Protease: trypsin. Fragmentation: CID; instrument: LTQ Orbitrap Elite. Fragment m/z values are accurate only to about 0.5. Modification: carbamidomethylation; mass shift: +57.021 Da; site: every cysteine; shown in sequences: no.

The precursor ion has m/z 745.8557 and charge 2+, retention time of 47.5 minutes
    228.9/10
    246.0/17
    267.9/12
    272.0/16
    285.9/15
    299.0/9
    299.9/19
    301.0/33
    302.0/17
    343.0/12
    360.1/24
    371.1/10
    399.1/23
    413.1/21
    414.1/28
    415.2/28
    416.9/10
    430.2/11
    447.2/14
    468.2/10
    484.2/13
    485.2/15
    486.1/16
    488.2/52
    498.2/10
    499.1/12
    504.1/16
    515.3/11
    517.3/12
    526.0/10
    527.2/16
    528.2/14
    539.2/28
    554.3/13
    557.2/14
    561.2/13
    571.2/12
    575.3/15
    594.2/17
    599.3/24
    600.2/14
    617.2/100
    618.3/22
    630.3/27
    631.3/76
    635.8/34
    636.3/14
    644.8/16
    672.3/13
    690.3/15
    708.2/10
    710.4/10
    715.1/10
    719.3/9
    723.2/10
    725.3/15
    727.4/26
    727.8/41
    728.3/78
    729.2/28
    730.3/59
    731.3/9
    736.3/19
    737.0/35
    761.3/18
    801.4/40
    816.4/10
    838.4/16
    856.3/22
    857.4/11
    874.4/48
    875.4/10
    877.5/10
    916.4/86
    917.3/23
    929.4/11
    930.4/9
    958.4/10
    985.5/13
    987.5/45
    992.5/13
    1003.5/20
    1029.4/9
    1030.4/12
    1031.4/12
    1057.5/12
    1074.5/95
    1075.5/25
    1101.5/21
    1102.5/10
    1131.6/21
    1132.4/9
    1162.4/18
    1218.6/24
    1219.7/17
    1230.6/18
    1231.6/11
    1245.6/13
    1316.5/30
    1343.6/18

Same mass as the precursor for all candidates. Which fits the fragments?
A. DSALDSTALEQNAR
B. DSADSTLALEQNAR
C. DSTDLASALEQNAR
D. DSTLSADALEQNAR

DSTLSADALEQNAR, candidate D. For the b and y ions, the match counts are 14 for A, 15 for B, 15 for C and 21 for D.

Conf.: 0.99
Fragment matches: 246.0 y2 | 360.1 y3 | 399.1 b4-H2O | 486.1 b5-H2O | 488.2 y4 | 504.1 b5 | 557.2 b6-H2O | 575.3 b6 | 599.3 y5-H2O | 617.2 y5 | 618.3 y5 13C | 644.8 y12²⁺ | 672.3 b7-H2O | 690.3 b7 | 730.3 y6 | 731.3 y6 13C | 737.0 parent-H2O²⁺ | 761.3 b8 | 801.4 y7 | 856.3 b9-H2O | 857.4 b9-H2O 13C | 874.4 b9 | 875.4 b9 13C | 916.4 y8 | 917.3 y8 13C | 985.5 b10-H2O | 987.5 y9 | 1003.5 b10 | 1057.5 y10-NH3 | 1074.5 y10 | 1075.5 y10 13C | 1131.6 b11 | 1132.4 b11 13C | 1245.6 b12 | 1316.5 b13